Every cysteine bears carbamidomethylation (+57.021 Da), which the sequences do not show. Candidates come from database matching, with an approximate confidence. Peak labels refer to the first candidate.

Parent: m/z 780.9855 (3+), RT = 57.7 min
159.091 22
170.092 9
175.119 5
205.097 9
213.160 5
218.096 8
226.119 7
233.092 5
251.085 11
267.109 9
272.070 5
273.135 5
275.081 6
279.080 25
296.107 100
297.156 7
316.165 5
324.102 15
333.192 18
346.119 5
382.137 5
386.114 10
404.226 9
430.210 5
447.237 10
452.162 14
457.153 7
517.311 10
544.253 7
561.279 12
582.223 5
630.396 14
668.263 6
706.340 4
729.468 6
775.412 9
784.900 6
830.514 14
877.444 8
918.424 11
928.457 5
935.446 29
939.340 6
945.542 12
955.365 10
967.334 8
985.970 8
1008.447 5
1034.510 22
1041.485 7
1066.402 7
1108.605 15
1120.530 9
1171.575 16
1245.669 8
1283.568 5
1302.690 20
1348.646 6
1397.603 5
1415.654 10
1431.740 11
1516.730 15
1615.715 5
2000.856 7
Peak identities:
m/z 159.091: immonium W
m/z 267.109: internal EH
m/z 275.081: internal CN
m/z 296.107: a2+
m/z 316.165: y2-NH3+
m/z 324.102: b2+
m/z 333.192: y2+
m/z 346.119: internal CNA
m/z 382.137: internal DEH
m/z 430.210: y3-NH3+
m/z 447.237: y3+
m/z 452.162: b3+
m/z 544.253: y4-NH3+
m/z 561.279: y4+
m/z 775.412: y6+
m/z 918.424: y7-NH3+
m/z 935.446: y7+
m/z 939.340: b15-NH3++
m/z 1034.510: y8+
m/z 1171.575: y9+
m/z 1415.654: y11+
m/z 1615.715: y13+
First choice: CYQCNAEDEHVCTLNNWK
Posterior probability: 99%
Molecular formula: C96H141N29O34S3; Calculated monoisotopic mass: 2339.9358 Da; Bond coverage: 11 of 17; Neutral mass: 2339.935 Da; Order not shown by the fragments: C1-Y2, C4-N5, A6-E7, D8-E9, T13-L14, W17-K18

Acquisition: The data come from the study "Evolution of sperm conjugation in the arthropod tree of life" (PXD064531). Experimental condition: organism: Cuerna striata; material: spermatostyles (pooled from several males); extract: SDS-PAGE gel slice, in-gel tryptic digest; fraction: gel slice 3. Digestion of the proteins employed trypsin. Measurements were performed with Orbitrap Fusion Lumos as the instrument.